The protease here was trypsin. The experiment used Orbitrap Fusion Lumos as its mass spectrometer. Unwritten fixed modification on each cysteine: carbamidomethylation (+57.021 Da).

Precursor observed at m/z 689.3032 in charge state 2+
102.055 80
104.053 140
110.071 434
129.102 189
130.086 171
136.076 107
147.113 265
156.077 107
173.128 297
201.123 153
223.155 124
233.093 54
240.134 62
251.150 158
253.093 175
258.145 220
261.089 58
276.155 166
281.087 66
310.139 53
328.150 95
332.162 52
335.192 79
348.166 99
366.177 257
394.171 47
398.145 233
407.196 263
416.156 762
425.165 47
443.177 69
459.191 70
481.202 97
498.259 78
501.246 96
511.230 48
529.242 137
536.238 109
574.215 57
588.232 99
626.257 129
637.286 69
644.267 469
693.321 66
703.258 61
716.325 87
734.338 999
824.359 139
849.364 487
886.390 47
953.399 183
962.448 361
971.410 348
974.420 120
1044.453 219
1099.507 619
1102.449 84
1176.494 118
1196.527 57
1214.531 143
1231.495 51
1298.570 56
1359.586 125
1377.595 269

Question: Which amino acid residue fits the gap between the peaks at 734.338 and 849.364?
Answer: For a gap of 115.026, the match is aspartate (D), with residue mass 115.027.

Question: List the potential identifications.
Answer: YDHLDPTEMEK - firm

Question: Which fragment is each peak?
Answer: immonium E (102.055) | immonium M (104.053) | immonium H (110.071) | y1-H2O (129.102) | y1-NH3 (130.086) | immonium Y (136.076) | y1 (147.113) | int(HL-CO) (223.155) | int(HL) (251.150) | int(DH) (253.093) | y2-H2O (258.145) | b2-H2O (261.089) | y2 (276.155) | y5-H2O^2+ (310.139) | int(PTE) (328.150) | int(DHL) (366.177) | b3-H2O (398.145) | y3 (407.196) | b3 (416.156) | int(DPTE) (443.177) | int(PTEM) (459.191) | int(DHLD) (481.202) | a4 (501.246) | b4-H2O (511.230) | b4 (529.242) | y4 (536.238) | int(PTEME) (588.232) | b5-H2O (626.257) | y5 (637.286) | b5 (644.267) | y6-H2O (716.325) | y6 (734.338) | b7-H2O (824.359) | y7 (849.364) | b8-H2O (953.399) | y8 (962.448) | b8 (971.410) | y9 (1099.507) | b9 (1102.449) | y10-H2O (1196.527) | y10 (1214.531) | b10 (1231.495) | precursor (1377.595)

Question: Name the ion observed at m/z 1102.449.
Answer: That peak, m/z 1102.449, is b9: the first 9 residues (YDHLDPTEM), charge 1+.

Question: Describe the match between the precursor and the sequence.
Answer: The theoretical value, m/z 689.3032, yields a relative error of 0.0 ppm.

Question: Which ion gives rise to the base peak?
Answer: m/z 734.338 represents y6, namely the last 6 residues (PTEMEK), charge 1+.

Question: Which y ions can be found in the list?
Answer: y1, y2, y3, y4, y5, y6, y7, y8, y9 and y10.